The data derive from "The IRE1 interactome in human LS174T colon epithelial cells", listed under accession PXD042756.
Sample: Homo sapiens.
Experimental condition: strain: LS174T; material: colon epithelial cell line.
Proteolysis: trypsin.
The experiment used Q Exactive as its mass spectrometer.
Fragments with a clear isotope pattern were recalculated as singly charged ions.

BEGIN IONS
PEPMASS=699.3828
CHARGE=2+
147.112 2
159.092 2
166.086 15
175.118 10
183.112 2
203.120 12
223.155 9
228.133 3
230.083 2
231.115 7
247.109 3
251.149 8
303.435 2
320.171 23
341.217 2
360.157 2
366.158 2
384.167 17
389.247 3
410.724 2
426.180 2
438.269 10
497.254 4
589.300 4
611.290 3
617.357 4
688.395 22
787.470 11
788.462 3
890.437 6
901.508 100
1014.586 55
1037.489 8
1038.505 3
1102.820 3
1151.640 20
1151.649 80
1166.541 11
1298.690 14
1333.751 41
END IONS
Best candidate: VM[+15.9949]HINVAVETLR
Confidence: almost certain, 99%
Could also be: n/a
Theoretical neutral mass: 1396.7497 Da; Precursor mass error: +1.0 ppm; Share of listed intensity explained: 70%; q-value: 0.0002; Measured neutral mass: 1396.751 Da; Order not fixed by the main ion series: V8-E9, T10-L11
Ions assigned: y(8) (901.51), y(10) (1151.65), y(9) (1014.59), b(3)-CH4SO (320.17), y(6) (688.40), b(3) (384.17), y(11) (1298.69), y(7) (787.47), y(1) (175.12), internal HI-CO (223.16), internal HI (251.15), b(4) (497.25), y(5) (617.36), b(2) (247.11), y(3) (389.25), internal IN (228.13), b(5) (611.29), b(3)-H2O (366.16), b(2)-CH4SO (183.11)